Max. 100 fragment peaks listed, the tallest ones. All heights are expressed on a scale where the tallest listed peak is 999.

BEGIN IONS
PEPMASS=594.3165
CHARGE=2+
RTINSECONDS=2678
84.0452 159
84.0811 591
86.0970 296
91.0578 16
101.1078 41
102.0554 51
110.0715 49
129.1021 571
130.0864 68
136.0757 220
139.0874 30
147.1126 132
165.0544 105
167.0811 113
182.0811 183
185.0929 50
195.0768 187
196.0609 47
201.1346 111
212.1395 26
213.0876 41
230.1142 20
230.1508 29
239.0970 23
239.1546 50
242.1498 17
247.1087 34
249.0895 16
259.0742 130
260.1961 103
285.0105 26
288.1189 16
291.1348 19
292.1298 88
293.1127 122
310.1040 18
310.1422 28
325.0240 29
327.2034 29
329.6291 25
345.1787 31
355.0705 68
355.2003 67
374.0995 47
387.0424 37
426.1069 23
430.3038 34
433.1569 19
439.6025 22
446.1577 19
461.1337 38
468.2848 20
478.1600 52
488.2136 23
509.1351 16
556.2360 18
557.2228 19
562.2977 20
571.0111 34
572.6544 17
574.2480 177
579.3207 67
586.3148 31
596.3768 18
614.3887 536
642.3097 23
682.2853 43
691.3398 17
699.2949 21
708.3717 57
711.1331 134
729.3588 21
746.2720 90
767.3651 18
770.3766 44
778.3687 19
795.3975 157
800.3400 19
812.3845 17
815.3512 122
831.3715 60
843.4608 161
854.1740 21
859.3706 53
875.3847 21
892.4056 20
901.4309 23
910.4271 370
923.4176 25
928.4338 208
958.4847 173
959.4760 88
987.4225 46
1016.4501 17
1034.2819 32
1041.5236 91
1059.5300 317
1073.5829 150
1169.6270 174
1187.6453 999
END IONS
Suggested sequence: KTDGGDPSGLLK
Match confidence: almost certain
Formula: C50H86N14O19
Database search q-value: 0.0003
Source protein: 5-aminolevulinate synthase, non-specific, mitochondrial (ALAS1, P13196)
Neutral mass: 1186.618 Da
Order not fixed by the main ion series: G4-D6, P7-S8
Peaks accounted for: 84.0811 is imm(K-NH3); 86.0970 is imm(L/I); 101.1078 is a1; 129.1021 is y1-H2O; 130.0864 is y1-NH3; 147.1126 is y1; 212.1395 is b2-H2O; 230.1508 is b2; 260.1961 is y2; 345.1787 is b3; 355.2003 is PSGL internal; 430.3038 is y4; 468.2848 is PSGLL internal; 556.2360 is b6-H2O; 557.2228 is b6-NH3; 574.2480 is b6; 596.3768 is y6-H2O; 614.3887 is y6; 815.3512 is b9; 843.4608 is y9; 910.4271 is b10-H2O; 928.4338 is b10; 958.4847 is y10; 1041.5236 is b11; 1059.5300 is y11

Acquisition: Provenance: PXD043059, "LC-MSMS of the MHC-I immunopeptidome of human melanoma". The material is from Homo sapiens. Recorded for this sample: extract: MHC class I immunoprecipitated peptides. Digestion protocol: none (no protease). Instrument = orbitrap.